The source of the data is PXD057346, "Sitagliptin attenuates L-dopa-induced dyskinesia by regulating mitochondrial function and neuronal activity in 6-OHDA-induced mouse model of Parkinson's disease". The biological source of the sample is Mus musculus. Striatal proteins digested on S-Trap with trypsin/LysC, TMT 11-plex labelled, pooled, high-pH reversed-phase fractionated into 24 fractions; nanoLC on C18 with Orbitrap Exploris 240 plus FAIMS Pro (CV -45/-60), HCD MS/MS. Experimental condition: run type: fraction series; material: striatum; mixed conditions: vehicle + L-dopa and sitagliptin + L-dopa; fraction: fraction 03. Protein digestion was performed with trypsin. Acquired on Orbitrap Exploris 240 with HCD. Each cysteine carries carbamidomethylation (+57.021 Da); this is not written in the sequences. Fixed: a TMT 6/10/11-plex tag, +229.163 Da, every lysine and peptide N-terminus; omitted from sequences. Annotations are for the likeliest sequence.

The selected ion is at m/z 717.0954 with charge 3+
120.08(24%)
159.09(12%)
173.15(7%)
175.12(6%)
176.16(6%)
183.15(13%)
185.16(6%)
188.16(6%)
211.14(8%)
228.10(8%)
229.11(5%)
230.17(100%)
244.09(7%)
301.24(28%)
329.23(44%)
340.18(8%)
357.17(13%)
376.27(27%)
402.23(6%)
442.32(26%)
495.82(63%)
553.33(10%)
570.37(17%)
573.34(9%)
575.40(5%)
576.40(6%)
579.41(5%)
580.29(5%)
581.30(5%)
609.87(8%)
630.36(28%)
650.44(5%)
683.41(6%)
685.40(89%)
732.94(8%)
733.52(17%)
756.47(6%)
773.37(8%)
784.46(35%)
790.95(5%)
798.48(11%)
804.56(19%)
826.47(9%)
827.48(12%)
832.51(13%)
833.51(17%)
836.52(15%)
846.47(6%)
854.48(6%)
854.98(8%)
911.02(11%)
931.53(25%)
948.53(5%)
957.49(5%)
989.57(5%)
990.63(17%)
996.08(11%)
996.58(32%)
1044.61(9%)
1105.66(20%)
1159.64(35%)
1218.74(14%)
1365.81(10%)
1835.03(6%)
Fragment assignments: 376.27 [y1 +K]; 733.52 [y2 +K]; 804.56 [y3 +A]; 990.63 [y4 +W]; 495.82 [y4^2]; 1105.66 [y5 +D]; 553.33 [y5^2]; 1218.74 [y6 +L]; 609.87 [y6^2]; 1365.81 [y7 +F]; 683.41 [y7^2]; 732.94 [y8^2 +V]; 854.48 [y10^2 +QD]; 911.02 [y11^2 +L]; 329.23 [b1 +V]; 442.32 [b2 +L]; 570.37 [b3 +Q]; 685.40 [b4 +D]; 784.46 [b5 +V]; 931.53 [b6 +F]; 1044.61 [b7 +L]; 1159.64 [b8 +D]; 301.24 [a1]; 756.47 [a5]; 229.11 [int(LD)]; 244.09 [int(QD)]; 357.17 [int(LQD)]; 120.08 [imm(F)]; 159.09 [imm(W)]; 230.17 [intact tag]; 854.98 [y10^2 iso1]
Plausible peptides: {"VLQDVFLDWAKK": "99%"}
Modified residues: only the fixed ones | Formula: C94[13C]12H168N19[15N]3O24 | Calculated mass: 2148.2915 Da | Precursor error: -12.6 ppm | Explained intensity: 71% | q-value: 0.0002 | Protein match: Cholesterol 24-hydroxylase (Cyp46a1, Q9WVK8) | Position in protein: 59-70 | Precursor neutral mass: 2148.264 Da | Residues the ladder does not order: none